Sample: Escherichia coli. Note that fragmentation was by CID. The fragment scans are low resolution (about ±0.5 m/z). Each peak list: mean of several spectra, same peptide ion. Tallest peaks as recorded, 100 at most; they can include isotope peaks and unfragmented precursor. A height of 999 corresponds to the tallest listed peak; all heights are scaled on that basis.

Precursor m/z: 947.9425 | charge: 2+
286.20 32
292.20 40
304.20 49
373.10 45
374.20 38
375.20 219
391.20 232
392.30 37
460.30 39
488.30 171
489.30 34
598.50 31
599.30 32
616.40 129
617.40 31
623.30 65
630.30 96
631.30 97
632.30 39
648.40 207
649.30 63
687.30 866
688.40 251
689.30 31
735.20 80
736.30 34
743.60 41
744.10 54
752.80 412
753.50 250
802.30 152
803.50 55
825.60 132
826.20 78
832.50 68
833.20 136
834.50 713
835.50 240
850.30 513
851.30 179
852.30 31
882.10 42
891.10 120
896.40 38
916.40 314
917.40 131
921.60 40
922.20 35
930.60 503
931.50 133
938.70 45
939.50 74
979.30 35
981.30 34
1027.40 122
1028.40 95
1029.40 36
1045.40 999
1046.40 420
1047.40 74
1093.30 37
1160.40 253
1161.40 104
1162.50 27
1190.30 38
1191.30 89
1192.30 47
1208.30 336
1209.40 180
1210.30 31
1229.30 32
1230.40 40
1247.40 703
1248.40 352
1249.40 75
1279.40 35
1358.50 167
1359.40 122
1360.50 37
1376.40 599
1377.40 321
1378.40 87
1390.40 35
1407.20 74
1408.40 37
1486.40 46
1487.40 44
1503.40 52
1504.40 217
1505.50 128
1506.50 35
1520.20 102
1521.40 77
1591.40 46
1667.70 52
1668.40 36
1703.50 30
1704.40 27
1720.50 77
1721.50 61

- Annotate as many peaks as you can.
  304.20 is y_2+ | 375.20 is y_3+ | 488.30 is y_4+ | 616.40 is y_5+ | 687.30 is y_6+ | 802.30 is y_7+ | 916.40 is y_8+ | 1045.40 is y_9+ | 1160.40 is y_10+ | 1247.40 is y_11+ | 1376.40 is y_12+ | 1504.40 is y_13+ | 752.80 is y_13++ | 1667.70 is y_14+ | 834.50 is y_14++ | 891.10 is y_15++ | 391.20 is b_3+ | 648.40 is b_5+ | 735.20 is b_6+ | 850.30 is b_7+ | 979.30 is b_8+ | 1093.30 is b_9+ | 1208.30 is b_10+ | 1279.40 is b_11+ | 1720.50 is b_15+ | 286.20 is y_2-H2O+ | 599.30 is y_5-NH3+ | 1027.40 is y_9-H2O+ | 1230.40 is y_11-NH3+ | 1358.50 is y_12-H2O+ | 373.10 is b_3-H2O+ | 630.30 is b_5-H2O+ | 631.30 is b_5-NH3+ | 833.20 is b_7-NH3+ | 1190.30 is b_10-H2O+ | 1191.30 is b_10-NH3+ | 1390.40 is b_12-NH3+ | 392.30 is b_3+ M+1 | 489.30 is y_4+ M+1 | 617.40 is y_5+ M+1 | 632.30 is b_5-NH3+ M+1 | 649.30 is b_5+ M+1 | 688.40 is y_6+ M+1 | 736.30 is b_6+ M+1 | 851.30 is b_7+ M+1 | 917.40 is y_8+ M+1 | 1028.40 is y_9-H2O+ M+1 | 1046.40 is y_9+ M+1 | 1161.40 is y_10+ M+1 | 1192.30 is b_10-NH3+ M+1 | 1209.40 is b_10+ M+1 | 1248.40 is y_11+ M+1 | 1359.40 is y_12-H2O+ M+1 | 1377.40 is y_12+ M+1 | 1505.50 is y_13+ M+1 | 1721.50 is b_15+ M+1

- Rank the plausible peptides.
  NLYKESDENDAQIAER
Confidence: 99%
Close rivals: n/a

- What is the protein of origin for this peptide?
  1-deoxyxylulose-5-phosphate synthase YajO (yajO, P77735), residues 238 to 253.